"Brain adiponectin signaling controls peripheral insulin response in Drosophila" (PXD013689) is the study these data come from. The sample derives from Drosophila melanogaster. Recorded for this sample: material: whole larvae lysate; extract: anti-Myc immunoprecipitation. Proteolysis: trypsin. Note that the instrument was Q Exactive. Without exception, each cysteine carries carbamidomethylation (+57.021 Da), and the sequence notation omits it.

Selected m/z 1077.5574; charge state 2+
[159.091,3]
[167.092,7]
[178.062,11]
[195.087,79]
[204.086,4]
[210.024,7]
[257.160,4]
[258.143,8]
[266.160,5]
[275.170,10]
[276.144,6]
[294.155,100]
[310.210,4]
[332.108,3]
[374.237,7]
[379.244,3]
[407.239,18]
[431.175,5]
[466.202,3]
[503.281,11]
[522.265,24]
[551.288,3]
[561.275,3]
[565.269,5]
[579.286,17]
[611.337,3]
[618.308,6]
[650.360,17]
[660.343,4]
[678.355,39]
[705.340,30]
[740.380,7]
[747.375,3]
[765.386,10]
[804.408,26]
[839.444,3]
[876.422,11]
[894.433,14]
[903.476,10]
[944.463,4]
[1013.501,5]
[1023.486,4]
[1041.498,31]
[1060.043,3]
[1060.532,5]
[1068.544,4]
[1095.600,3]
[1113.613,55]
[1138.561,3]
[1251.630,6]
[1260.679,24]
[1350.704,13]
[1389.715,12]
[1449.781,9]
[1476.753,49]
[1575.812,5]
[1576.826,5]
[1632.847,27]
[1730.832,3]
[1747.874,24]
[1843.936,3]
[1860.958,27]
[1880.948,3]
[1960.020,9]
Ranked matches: {"GHVIDGVSEFPLVVSDEVQK": "secure, 99%"}
Calculated mass: 2153.1004 Da | Precursor mass error: -0.1 ppm | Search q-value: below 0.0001
Peaks accounted for: a2 at 167.092; b2 at 195.087; y2-H2O at 257.160; y2-NH3 at 258.143; a3 at 266.160; y2 at 275.170; b3-H2O at 276.144; b3 at 294.155; internal PLV at 310.210; internal SDE at 332.108; y3 at 374.237; a4 at 379.244; b4 at 407.239; internal VSDE at 431.175; y4 at 503.281; b5 at 522.265; a6 at 551.288; b6-H2O at 561.275; b6 at 579.286; internal PLVVSD at 611.337; y5 at 618.308; a7 at 650.360; b7-H2O at 660.343; b7 at 678.355; y6 at 705.340; b8-H2O at 747.375; b8 at 765.386; y7 at 804.408; b9-H2O at 876.422; b9 at 894.433; y8 at 903.476; a10 at 1013.501; b10-H2O at 1023.486; b10 at 1041.498; prec-H2O^2 at 1068.544; y10-H2O at 1095.600; y10 at 1113.613; b12 at 1251.630; y11 at 1260.679; b13 at 1350.704; y12 at 1389.715; b14 at 1449.781; y13 at 1476.753; y14 at 1575.812; y14 M+1 at 1576.826; y15 at 1632.847; y16-NH3 at 1730.832; y16 at 1747.874; y17-NH3 at 1843.936; y17 at 1860.958; y18 at 1960.020